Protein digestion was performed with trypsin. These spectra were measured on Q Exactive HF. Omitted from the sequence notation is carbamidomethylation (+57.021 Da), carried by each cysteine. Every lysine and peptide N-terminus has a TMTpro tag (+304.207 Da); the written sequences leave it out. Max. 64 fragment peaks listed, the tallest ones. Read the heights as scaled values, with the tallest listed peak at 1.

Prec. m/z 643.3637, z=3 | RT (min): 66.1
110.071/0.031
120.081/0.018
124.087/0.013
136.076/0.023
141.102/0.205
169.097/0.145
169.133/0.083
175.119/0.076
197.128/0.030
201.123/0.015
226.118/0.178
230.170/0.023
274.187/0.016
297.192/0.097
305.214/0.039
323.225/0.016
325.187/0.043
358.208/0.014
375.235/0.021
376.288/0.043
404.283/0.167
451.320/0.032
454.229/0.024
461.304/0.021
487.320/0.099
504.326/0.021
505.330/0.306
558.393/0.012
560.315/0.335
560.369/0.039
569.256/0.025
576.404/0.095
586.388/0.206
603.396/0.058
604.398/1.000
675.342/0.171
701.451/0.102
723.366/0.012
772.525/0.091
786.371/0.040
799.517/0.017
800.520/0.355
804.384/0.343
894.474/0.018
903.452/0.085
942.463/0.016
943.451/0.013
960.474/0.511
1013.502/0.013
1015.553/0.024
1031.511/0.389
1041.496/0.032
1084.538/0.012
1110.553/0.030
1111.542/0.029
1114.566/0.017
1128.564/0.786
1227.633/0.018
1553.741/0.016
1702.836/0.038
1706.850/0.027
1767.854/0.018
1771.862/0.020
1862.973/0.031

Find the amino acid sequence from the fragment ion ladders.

Taking the precursor at m/z 643.3637 with its charge of 3+, we get a neutral mass of 1927.069 Da.

y ions, from the C-terminus, starting at water plus a proton (19.018):
y1 175.119: +156.101 = R
y2 274.187: +99.068 = V
y3 375.235: +101.048 = T
y5 560.315: +185.080 = a gap that fits A + N, or G + Q (order open)
y6 675.342: +115.027 = D
y7 804.384: +129.042 = E
y8 903.452: +99.068 = V
y9 960.474: +57.022 = G
y10 1031.511: +71.037 = A
y11 1128.564: +97.053 = P
y12 1227.633: +99.069 = V
What is left from the last y ion to MH+: 700.44 = an unread stretch

From a start of one proton (1.007), the b ions read from the N-terminal end:
b1 404.283: +403.276 = V with the terminal +304.21
b2 505.330: +101.047 = T
b3 604.398: +99.068 = V
b4 701.451: +97.053 = P
b5 800.520: +99.069 = V

The steps fix VTVPVPAGVED(185.080 Da)TVR, where a mass stands for residues that they leave open.

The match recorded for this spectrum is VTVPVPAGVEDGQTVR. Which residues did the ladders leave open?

Gap 185.080 -> GQ (185.080)
Its calculated mass is 1927.070 Da, and the precursor gives 1927.069.

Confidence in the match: near certain, 99%
Peak annotations: 175.119 is y1+, 274.187 is y2+, 375.235 is y3+, 560.315 is y5+, 675.342 is y6+, 804.384 is y7+, 903.452 is y8+, 960.474 is y9+, 1031.511 is y10+, 1128.564 is y11+, 1227.633 is y12+, 404.283 is b1+, 505.330 is b2+, 604.398 is b3+, 701.451 is b4+, 800.520 is b5+, 358.208 is y3-NH3+, 786.371 is y7-H2O+, 942.463 is y9-H2O+, 943.451 is y9-NH3+, 1013.502 is y10-H2O+, 1110.553 is y11-H2O+, 1111.542 is y11-NH3+, 487.320 is b2-H2O+, 586.388 is b3-H2O+, 376.288 is a1+, 576.404 is a3+, 772.525 is a5+, 141.102 is int PA-CO, 169.097 is int PA, 169.133 is int VP-CO, 197.128 is int VP, 201.123 is int TV, 226.118 is int PAG, 325.187 is int VPAG, 454.229 is int PAGVE, 569.256 is int PAGVED, 305.214 is cleaved tag